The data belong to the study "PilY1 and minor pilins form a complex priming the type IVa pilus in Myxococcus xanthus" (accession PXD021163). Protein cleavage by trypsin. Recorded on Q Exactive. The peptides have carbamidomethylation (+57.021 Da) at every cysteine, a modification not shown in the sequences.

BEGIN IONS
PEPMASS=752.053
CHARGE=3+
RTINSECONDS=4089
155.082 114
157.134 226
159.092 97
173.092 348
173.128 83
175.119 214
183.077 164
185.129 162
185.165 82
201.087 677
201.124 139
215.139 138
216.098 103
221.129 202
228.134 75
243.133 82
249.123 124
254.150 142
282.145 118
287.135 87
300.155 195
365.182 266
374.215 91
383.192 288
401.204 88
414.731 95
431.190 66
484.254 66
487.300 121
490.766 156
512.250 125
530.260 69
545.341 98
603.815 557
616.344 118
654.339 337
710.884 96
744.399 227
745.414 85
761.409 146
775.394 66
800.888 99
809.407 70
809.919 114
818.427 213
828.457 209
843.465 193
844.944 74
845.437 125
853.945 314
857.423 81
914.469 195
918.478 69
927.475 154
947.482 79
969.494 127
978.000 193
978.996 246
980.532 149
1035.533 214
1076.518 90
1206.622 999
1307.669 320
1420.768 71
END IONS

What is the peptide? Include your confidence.
EAVTFANTLTPEHVQELAQR
Estimated confidence: 0.99
Also possible: none close

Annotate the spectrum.
157.13 int LA-CO, 173.09 a2, 173.13 int VT-CO, 175.12 y1, 183.08 b2-H2O, 185.13 int LA, 201.09 b2, 201.12 int VT, 215.14 int TL, 216.10 int NT, 221.13 int TF-CO, 228.13 int VQ, 243.13 int EL, 249.12 int TF, 282.15 b3-H2O, 287.14 int ANT, 300.16 b3, 374.22 y3, 383.19 b4-H2O, 401.20 b4, 487.30 y4, 490.77 y8 2+, 530.26 b5-H2O, 603.82 y10 2+, 616.34 y5, 654.34 y11 2+, 710.88 y12 2+, 744.40 y6, 761.41 y13 2+, 809.92 y14-NH3 2+, 818.43 y14 2+, 843.47 y7, 844.94 y15-H2O 2+, 845.44 y15-NH3 2+, 853.95 y15 2+, 918.48 y16-H2O 2+, 927.48 y16 2+, 947.48 b9, 969.49 y17-NH3 2+, 978.00 y17 2+, 980.53 y8, 1206.62 y10, 1307.67 y11

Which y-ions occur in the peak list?
y1, y3, y4, y5, y6, y7, y8, y10, y11, y12, y13, y14, y15, y16 and y17.

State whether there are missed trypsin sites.
No, none.

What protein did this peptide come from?
Membrane protein (MXAN_5634, Q1D0Q0), residues 123 to 142.